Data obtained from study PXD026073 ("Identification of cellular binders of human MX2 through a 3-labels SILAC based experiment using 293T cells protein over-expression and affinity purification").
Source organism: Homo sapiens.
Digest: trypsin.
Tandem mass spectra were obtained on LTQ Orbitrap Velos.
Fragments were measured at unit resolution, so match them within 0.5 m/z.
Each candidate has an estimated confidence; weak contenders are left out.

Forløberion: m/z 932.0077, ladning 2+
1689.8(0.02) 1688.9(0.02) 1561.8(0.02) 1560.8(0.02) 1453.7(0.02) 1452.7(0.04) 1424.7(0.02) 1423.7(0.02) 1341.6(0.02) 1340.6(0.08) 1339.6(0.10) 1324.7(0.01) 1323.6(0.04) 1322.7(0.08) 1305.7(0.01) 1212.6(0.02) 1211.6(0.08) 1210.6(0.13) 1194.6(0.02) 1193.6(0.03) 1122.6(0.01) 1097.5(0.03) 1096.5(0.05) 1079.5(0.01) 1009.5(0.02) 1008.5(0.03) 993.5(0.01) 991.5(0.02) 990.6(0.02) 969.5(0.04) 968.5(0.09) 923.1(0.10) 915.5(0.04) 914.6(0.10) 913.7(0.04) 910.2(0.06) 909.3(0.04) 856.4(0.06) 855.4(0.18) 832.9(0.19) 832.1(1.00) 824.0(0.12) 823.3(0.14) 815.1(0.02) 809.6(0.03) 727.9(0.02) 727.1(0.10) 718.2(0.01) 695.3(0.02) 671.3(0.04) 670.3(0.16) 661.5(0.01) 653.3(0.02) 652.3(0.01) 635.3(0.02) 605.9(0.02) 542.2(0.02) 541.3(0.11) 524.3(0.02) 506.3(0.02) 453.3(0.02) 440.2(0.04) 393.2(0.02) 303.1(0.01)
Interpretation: SLPLLENQIK[Carbamidomethyl]ETHQR
Estimated confidence: moderate
Alternatives: SLPLLENQIKE[Carbamidomethyl]THQR - very weak
Localization is not certain.
Neutral mass: 1862.001 Da
Peak annotations, assuming the first: y_2+ (303.1); y_3+ (440.2); y_4+ (541.3); y_5+ (670.3); y_6+ (855.4); y_7+ (968.5); y_8+ (1096.5); y_9+ (1210.6); y_9++ (605.9); y_10+ (1339.6); y_11+ (1452.7); y_11++ (727.1); y_13++ (832.1); b_6+ (653.3); b_9+ (1008.5); b_11+ (1322.7); b_12+ (1423.7); b_13+ (1560.8); b_14+ (1688.9); b_4-H2O+ (393.2); b_5-H2O+ (506.3); b_6-H2O+ (635.3); b_9-H2O+ (990.6); b_11-NH3+ (1305.7); precursor-H2O++ (923.1); y_4+ isotope (542.2); y_5+ isotope (671.3); y_6+ isotope (856.4); y_7+ isotope (969.5); b_9+ isotope (1009.5); y_8+ isotope (1097.5); y_9+ isotope (1211.6); b_11+ isotope (1323.6); y_10+ isotope (1340.6); b_12+ isotope (1424.7); y_11+ isotope (1453.7); b_13+ isotope (1561.8); b_14+ isotope (1689.8)